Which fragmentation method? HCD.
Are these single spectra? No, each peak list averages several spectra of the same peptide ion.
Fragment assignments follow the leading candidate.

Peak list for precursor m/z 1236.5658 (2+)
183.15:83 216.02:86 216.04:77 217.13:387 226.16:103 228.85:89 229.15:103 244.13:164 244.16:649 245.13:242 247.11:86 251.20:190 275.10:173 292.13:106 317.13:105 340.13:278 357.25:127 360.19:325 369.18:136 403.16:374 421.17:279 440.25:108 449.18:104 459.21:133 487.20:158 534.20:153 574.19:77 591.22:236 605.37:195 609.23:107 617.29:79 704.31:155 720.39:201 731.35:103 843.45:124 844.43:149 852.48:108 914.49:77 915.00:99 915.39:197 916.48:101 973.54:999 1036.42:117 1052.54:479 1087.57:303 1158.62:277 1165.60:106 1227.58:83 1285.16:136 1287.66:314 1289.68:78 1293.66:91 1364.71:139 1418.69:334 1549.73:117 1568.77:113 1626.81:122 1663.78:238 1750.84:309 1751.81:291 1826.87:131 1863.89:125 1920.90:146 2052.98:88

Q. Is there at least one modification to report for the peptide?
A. Nope.

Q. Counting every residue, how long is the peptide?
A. It has 22 residues.

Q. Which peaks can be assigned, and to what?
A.
y9	973.54
y2	244.16
b3-H2O	403.16
y13	1418.69
y12	1287.66
y16	1750.84
y10	1087.57
b3	421.17
y11	1158.62
y15	1663.78
b5-H2O	591.22
y6	720.39
y5	605.37
b2-H2O	275.10
b6-H2O	704.31
b4-H2O	534.20
y18	1920.90
PGVD internal	369.18
y3	357.25
y17	1863.89
y14	1549.73
b9-H2O	1036.42
b5	609.23
YQ internal	292.13
QMG internal	317.13
y2-H2O	226.16
prec-H2O++	1227.58
PGVDTF internal	617.29

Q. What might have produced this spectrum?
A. EYQMGLSNMMEANPGVDTFLPK (confidence 99%)